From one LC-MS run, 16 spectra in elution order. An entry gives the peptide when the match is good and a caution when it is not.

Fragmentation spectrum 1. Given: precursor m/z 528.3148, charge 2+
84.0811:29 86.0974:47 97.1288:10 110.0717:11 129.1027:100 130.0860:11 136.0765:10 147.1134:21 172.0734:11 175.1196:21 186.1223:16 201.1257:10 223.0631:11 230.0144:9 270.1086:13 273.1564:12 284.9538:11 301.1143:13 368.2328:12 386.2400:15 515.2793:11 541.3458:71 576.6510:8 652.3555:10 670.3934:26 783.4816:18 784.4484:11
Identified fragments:
mz,ion
175.1196,y(1)+ +R
541.3458,y(5)+
670.3934,y(6)+ +E
783.4816,y(7)+ +L
273.1564,b(3)+ +SGK
386.2400,b(4)+ +L
515.2793,b(5)+ +E
368.2328,b(4)-H2O+
186.1223,int(GK)
84.0811,immonium K-NH3
86.0974,immonium L/I
Peptide candidates:
1. SGKLEPVIGR (confidence 90%)
Formula: C46H82N14O14
Intensity explained: 51%
Cleavages seen: 4 of 9
Protein match: ATP-dependent Clp protease, ATP-binding subunit (SPD_2022, A0A0H2ZP24)
Observed mass: 1054.615 Da

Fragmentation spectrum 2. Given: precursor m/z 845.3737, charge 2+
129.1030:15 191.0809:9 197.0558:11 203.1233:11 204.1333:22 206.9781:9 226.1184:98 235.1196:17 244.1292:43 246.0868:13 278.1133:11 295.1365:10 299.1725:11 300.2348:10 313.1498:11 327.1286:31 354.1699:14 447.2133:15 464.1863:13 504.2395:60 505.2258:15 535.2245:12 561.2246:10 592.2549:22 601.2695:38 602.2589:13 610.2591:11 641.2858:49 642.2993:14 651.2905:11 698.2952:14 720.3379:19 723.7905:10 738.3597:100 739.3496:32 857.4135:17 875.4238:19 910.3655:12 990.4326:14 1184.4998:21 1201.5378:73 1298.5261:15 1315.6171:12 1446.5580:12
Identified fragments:
mz,ion
204.1333,y(2)+ +GK
447.2133,y(5)+ +GGE
504.2395,y(6)+ +G
738.3597,y(8)+ +PH
875.4238,y(9)+ +H
990.4326,y(10)+ +D
1201.5378,y(12)+ +PN
601.2695,y(12)++
244.1292,b(3)+ +GSV
129.1030,y(1)-H2O+
720.3379,y(8)-H2O+
857.4135,y(9)-H2O+
1184.4998,y(12)-NH3+
592.2549,y(12)-H2O++
1298.5261,y(13)-NH3+
226.1184,b(3)-H2O+
235.1196,int(HP)
327.1286,int(PND)
464.1863,int(PNDH)
535.2245,int(PHGGGE)
698.2952,int(PNDHPH)
Peptide candidates:
1. GSVMNPNDHPHGGGEGK (confidence 99%)
Formula: C68H104N24O25S
Intensity explained: 68%
Cleavages seen: 8 of 16
Protein match: Large ribosomal subunit protein uL2 (rplB, Q04MN3)
Observed mass: 1688.733 Da

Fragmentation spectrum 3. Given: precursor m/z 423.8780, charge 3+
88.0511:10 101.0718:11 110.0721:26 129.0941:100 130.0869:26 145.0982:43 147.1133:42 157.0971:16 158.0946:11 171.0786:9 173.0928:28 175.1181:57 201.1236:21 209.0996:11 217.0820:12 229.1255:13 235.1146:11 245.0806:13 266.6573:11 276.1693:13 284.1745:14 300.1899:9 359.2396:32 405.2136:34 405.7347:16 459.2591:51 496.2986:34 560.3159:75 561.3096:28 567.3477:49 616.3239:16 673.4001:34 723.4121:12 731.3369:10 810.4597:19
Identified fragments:
mz,ion
175.1181,y(1)+ +R
359.2396,y(3)+ +AI
496.2986,y(4)+ +H
284.1745,y(5)++ +A
723.4121,y(7)+ +GV
810.4597,y(8)+ +S
405.7347,y(8)++
158.0946,y(1)-NH3+
110.0721,immonium H
Peptide candidates:
1. TNDESGVAHAIR (confidence 98%)
Formula: C51H84N18O20
Intensity explained: 24%
Cleavages seen: 6 of 11
Protein match: Cof family protein (SPD_1146, A0A0H2ZR06)
Observed mass: 1268.612 Da

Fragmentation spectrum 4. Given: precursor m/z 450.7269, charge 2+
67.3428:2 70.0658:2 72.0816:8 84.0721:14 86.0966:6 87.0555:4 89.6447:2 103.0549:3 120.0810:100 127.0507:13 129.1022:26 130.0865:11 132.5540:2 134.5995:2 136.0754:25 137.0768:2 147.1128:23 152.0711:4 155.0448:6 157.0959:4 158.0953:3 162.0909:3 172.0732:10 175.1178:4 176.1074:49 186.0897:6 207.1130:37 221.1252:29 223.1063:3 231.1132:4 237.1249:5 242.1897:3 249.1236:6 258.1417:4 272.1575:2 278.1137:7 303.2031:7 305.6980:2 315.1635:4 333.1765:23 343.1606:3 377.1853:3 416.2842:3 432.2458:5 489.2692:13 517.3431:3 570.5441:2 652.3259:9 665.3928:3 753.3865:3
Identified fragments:
mz,ion
147.1128,y(1)+ +K
333.1765,y(3)+ +GE
432.2458,y(4)+ +V
489.2692,y(5)+ +G
652.3259,y(6)+ +Y
753.3865,y(7)+ +T
377.1853,y(7)++
249.1236,b(2)+ +FT
129.1022,y(1)-H2O+
130.0865,y(1)-NH3+
258.1417,y(2)-H2O+
315.1635,y(3)-H2O+
231.1132,b(2)-H2O+
221.1252,a(2)+
157.0959,int(GV)
343.1606,int(GVGE)
72.0816,immonium V
120.0810,immonium F
136.0754,immonium Y
137.0768,immonium Y isotope
Peptide candidates:
1. FTYGVGEK (confidence 99%)
Formula: C42H61N9O13
Intensity explained: 59%
Cleavages seen: 6 of 7
Protein match: Small ribosomal subunit protein uS4 (rpsD, Q04MZ3)
Observed mass: 899.439 Da

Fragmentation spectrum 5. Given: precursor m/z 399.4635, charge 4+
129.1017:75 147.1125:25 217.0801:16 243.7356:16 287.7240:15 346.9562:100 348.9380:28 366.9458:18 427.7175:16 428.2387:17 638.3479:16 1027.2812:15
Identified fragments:
mz,ion
147.1125,y(1)+ +K
638.3479,y(5)+
427.7175,y(7)++ +TD
129.1017,y(1)-H2O+
Peptide candidates:
1. KVAEAELTDEAYKK (confidence 60%)
Observed mass: 1593.825 Da

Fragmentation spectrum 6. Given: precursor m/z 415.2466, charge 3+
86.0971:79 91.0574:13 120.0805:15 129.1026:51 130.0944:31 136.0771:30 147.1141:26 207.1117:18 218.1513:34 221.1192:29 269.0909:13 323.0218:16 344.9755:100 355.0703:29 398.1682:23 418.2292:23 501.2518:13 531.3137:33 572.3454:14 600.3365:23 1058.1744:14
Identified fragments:
mz,ion
147.1141,y(1)+ +K
218.1513,y(2)+ +A
418.2292,y(4)+ +AE
531.3137,y(5)+ +I
600.3365,b(6)+
129.1026,y(1)-H2O+
572.3454,a(6)+
86.0971,immonium L/I
Peptide candidates:
1. KLGSDVLIAEAK (confidence 90%)
Formula: C55H98N14O18
Intensity explained: 45%
Cleavages seen: 5 of 11
Protein match: Cyclic-di-AMP phosphodiesterase (SPD_2032, A0A0H2ZQZ4)
Observed mass: 1242.718 Da

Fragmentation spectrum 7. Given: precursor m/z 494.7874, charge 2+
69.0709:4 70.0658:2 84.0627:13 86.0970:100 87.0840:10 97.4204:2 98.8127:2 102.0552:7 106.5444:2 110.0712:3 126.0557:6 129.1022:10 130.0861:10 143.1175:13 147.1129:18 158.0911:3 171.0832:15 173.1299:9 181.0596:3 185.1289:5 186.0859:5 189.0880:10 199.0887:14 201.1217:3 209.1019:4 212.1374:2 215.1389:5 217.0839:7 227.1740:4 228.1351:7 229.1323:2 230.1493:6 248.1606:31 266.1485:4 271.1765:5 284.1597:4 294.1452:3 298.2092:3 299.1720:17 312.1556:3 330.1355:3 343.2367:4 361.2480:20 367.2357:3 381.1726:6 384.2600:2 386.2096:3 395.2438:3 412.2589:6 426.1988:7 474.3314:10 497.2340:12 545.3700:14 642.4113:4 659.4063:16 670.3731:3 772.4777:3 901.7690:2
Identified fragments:
mz,ion
147.1129,y(1)+ +K
248.1606,y(2)+ +T
361.2480,y(3)+ +L
474.3314,y(4)+ +L
545.3700,y(5)+ +A
659.4063,y(6)+ +N
772.4777,y(7)+ +I
217.0839,b(2)+ +ES
129.1022,y(1)-H2O+
130.0861,y(1)-NH3+
230.1493,y(2)-H2O+
343.2367,y(3)-H2O+
312.1556,b(3)-H2O+
426.1988,b(4)-H2O+
497.2340,b(5)-H2O+
102.0552,a(1)+
189.0880,a(2)+
158.0911,int(NA-CO)
185.1289,int(AL)
186.0859,int(NA)
215.1389,int(LT)
227.1740,int(LL)
228.1351,int(IN)
299.1720,int(INA)
412.2589,int(INAL)
86.0970,immonium L/I
Peptide candidates:
1. ESINALLTK (confidence 99%)
Formula: C43H77N11O15
Intensity explained: 69%
Cleavages seen: 7 of 8
Protein match: Xaa-Pro dipeptidyl-peptidase (pepX, Q04L26)
Observed mass: 987.560 Da

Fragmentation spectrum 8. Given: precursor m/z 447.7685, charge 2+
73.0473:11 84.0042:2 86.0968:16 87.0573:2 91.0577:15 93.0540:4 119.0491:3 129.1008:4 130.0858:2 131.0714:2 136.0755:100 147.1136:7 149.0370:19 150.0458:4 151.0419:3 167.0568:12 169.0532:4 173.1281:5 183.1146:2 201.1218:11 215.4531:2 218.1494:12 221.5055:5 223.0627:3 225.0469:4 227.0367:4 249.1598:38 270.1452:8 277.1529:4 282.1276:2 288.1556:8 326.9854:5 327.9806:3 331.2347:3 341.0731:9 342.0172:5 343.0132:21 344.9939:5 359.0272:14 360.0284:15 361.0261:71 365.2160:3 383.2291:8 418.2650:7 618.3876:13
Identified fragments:
mz,ion
147.1136,y(1)+ +K
218.1494,y(2)+ +A
331.2347,y(3)+ +L
418.2650,y(4)+ +S
618.3876,y(6)+ +SL
277.1529,b(2)+ +YL
129.1008,y(1)-H2O+
130.0858,y(1)-NH3+
201.1218,y(2)-NH3+
249.1598,a(2)+
270.1452,int(SLS-H2O)
288.1556,int(SLS)
86.0968,immonium L/I
136.0755,immonium Y
Peptide candidates:
1. YLSLSLAK (confidence 99%)
Formula: C42H71N9O12
Intensity explained: 47%
Cleavages seen: 5 of 7
Protein match: Phosphoenolpyruvate carboxylase (ppc, Q04KL8)
Observed mass: 893.522 Da

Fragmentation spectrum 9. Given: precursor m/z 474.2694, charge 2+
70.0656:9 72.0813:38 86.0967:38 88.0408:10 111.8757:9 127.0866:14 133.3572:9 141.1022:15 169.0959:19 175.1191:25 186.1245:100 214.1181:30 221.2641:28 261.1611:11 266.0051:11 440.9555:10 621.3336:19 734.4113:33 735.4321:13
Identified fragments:
mz,ion
175.1191,y(1)+ +R
621.3336,y(5)+
734.4113,y(6)+ +L
214.1181,b(2)+ +NV
186.1245,a(2)+
261.1611,int(LF)
72.0813,immonium V
86.0967,immonium L/I
88.0408,immonium D
Peptide candidates:
1. NVLFLADR (confidence 90%)
Formula: C43H70N12O12
Intensity explained: 69%
Cleavages seen: 3 of 7
Protein match: Type I restriction-modification system, R subunit, putative (SPD_0784, A0A0H2ZP49)
Observed mass: 946.524 Da

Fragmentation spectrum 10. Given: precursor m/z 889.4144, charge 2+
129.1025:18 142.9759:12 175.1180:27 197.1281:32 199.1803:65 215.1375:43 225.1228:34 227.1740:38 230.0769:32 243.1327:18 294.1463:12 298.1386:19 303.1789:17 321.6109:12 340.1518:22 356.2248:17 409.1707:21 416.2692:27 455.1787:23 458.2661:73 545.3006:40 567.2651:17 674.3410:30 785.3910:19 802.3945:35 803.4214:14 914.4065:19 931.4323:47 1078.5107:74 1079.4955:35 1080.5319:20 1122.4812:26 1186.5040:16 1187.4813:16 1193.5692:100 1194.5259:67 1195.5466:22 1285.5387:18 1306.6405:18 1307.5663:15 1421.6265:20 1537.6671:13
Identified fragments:
mz,ion
175.1180,y(1)+ +R
303.1789,y(2)+ +Q
416.2692,y(3)+ +I
545.3006,y(4)+ +E
674.3410,y(5)+ +E
802.3945,y(6)+ +Q
931.4323,y(7)+ +E
1078.5107,y(8)+ +F
1306.6405,y(10)+ +LD
243.1327,b(2)+ +EL
785.3910,y(6)-NH3+
914.4065,y(7)-NH3+
225.1228,b(2)-H2O+
340.1518,b(3)-H2O+
455.1787,b(4)-NH3+
567.2651,b(5)-H2O+
215.1375,a(2)+
Peptide candidates:
1. ELDNLDFEQEEIQR (confidence 99%)
Formula: C75H116N20O30
Intensity explained: 41%
Cleavages seen: 10 of 13
Protein match: Chromosome partition protein Smc (smc, A0A0H2UQ93)
Observed mass: 1776.814 Da

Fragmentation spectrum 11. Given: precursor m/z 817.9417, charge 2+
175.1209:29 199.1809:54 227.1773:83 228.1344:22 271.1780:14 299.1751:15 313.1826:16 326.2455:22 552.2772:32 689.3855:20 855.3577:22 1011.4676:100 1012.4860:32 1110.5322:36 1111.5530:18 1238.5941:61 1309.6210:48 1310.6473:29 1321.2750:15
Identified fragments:
mz,ion
175.1209,y(1)+ +R
552.2772,y(4)+ +TFE
1011.4676,y(9)+
1110.5322,y(10)+ +V
1238.5941,y(12)+ +GA
1309.6210,y(13)+ +A
227.1773,b(2)+ +LL
326.2455,b(3)+ +V
199.1809,a(2)+
228.1344,int(VAG)
Peptide candidates:
1. LLVAGAVGVTSDTFER (confidence 90%)
Formula: C72H119N19O24
Intensity explained: 73%
Cleavages seen: 7 of 15
Protein match: Inosine-5'-monophosphate dehydrogenase (guaB, A0A0H2ZNT2)
Observed mass: 1633.869 Da

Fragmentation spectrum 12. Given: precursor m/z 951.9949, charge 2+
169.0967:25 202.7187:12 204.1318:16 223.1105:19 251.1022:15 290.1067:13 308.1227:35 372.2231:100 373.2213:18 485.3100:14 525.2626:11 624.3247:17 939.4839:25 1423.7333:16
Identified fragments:
mz,ion
204.1318,y(2)+ +GK
372.2231,y(4)+ +PA
485.3100,y(5)+ +I
251.1022,b(2)+ +SY
308.1227,b(3)+ +G
223.1105,a(2)+
169.0967,int(PA)
525.2626,int(PALEN)
Peptide candidates:
1. SYGATPALENVSLDIPAGK (confidence 90%)
Formula: C84H135N21O29
Intensity explained: 70%
Cleavages seen: 5 of 18
Protein match: ABC transporter, ATP-binding protein (SPD_1525, A0A0H2ZN68)
Observed mass: 1901.975 Da

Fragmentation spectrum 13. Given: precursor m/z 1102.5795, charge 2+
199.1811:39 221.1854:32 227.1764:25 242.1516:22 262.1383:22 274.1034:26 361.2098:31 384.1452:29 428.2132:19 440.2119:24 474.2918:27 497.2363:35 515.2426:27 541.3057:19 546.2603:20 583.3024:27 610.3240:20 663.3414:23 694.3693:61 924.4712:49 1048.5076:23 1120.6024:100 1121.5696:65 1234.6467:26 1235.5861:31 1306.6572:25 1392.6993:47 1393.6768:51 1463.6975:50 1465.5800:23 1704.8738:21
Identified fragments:
mz,ion
262.1383,y(2)+ +DK
361.2098,y(3)+ +V
474.2918,y(4)+ +L
694.3693,y(6)+ +GY
924.4712,y(8)+ +TE
1120.6024,y(10)+ +PV
1234.6467,y(11)+ +N
1392.6993,y(13)+ +SA
1704.8738,y(17)+
227.1764,b(2)+ +LL
610.3240,b(7)-H2O+
199.1811,a(2)+
242.1516,int(AGL)
274.1034,int(SAD)
Peptide candidates:
1. LLSADAGLASANPVTEGYLVDK (confidence 90%)
Formula: C97H158N24O34
Intensity explained: 50%
Cleavages seen: 10 of 21
Protein match: Immunoglobulin A1 protease (iga, Q97QP7)
Observed mass: 2203.144 Da

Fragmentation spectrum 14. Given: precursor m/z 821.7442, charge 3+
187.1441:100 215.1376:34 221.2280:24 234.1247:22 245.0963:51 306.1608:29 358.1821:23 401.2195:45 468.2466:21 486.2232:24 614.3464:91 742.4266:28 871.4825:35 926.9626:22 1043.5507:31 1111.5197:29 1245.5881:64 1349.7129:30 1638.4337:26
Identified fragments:
mz,ion
614.3464,y(6)+
871.4825,y(8)+ +EK
215.1376,b(2)+ +TL
401.2195,b(3)+ +W
187.1441,a(2)+
245.0963,int(PM[Oxidation])
Peptide candidates:
1. TLWFPM[Oxidation]LQSVSNGDEKPADALK (confidence 60%)
Observed mass: 2462.211 Da

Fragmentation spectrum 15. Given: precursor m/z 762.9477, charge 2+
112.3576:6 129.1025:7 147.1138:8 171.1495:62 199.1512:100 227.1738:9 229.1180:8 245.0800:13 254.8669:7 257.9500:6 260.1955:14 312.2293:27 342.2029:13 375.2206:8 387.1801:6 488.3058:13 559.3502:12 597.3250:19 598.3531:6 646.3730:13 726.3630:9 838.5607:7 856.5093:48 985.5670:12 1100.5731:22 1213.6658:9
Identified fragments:
mz,ion
147.1138,y(1)+ +K
260.1955,y(2)+ +L
375.2206,y(3)+ +D
488.3058,y(4)+ +L
559.3502,y(5)+ +A
646.3730,y(6)+ +S
856.5093,y(8)+ +PL
985.5670,y(9)+ +E
1100.5731,y(10)+ +D
1213.6658,y(11)+ +L
312.2293,b(3)+ +VVL
129.1025,y(1)-H2O+
171.1495,a(2)+
227.1738,int(LL)
229.1180,int(LD)
342.2029,int(LLD)
597.3250,int(PLSALD)
Peptide candidates:
1. VVLLDEPLSALDLK (confidence 99%)
Formula: C70H121N15O22
Intensity explained: 66%
Cleavages seen: 10 of 13
Protein match: Spermidine/putrescine import ATP-binding protein PotA (potA, Q04JW0)
Observed mass: 1523.881 Da

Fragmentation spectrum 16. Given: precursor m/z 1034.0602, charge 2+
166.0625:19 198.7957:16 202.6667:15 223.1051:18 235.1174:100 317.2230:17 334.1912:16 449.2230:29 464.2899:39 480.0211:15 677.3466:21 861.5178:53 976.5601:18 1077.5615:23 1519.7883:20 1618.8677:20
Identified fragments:
mz,ion
317.2230,y(3)+ +GIK
464.2899,y(4)+ +F
861.5178,y(9)+
976.5601,y(10)+ +D
1519.7883,y(15)+
1618.8677,y(16)+ +V
334.1912,int(PHV)
Peptide candidates:
1. LTPHVDEVVTDGLGGIFGIK (confidence 90%)
Formula: C94H151N23O29
Intensity explained: 42%
Cleavages seen: 6 of 19
Protein match: Glutamyl aminopeptidase PepA (pepA, A0A0H2ZP50)
Observed mass: 2066.106 Da

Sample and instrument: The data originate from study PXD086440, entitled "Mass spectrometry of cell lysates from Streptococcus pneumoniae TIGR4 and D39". Organisms in this study: Streptococcus pneumoniae TIGR4 and Streptococcus pneumoniae D39. Recorded for this sample: strain: TIGR4; genotype: wild type; material: cell lysate; extract: size-exclusion fractions 4-5, >10 kDa, SDS-PAGE band. The sample was digested using trypsin. Which instrument? Q Exactive HF.